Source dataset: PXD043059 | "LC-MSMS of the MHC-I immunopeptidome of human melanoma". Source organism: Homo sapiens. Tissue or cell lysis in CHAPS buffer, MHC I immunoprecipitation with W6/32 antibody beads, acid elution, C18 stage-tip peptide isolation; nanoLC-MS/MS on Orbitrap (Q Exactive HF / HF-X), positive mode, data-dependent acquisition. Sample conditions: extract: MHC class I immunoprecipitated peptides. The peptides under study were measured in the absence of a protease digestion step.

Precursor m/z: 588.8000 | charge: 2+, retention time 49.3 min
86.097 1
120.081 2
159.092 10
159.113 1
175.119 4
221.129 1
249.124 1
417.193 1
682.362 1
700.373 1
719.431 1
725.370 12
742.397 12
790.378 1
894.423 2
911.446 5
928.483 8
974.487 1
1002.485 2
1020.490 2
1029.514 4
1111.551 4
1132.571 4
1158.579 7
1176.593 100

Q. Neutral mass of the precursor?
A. The calculation (m/z − 1.00728) × 2 returns 1175.585 Da.

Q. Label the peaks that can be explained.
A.
| m/z | ion |
|---|---|
| 175.119 | y1 |
| 742.397 | y6 |
| 928.483 | y7 |
| 1029.514 | y8 |
| 249.124 | b2 |
| 1002.485 | b8 |
| 725.370 | y6-NH3 |
| 911.446 | y7-NH3 |
| 417.193 | b3-H2O |
| 221.129 | a2 |
| 974.487 | a8 |
| 1176.593 | parent |
| 120.081 | imm F |
| 159.092 | imm W |

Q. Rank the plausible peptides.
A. FTWPGQRER
Estimated confidence: very strong, 99%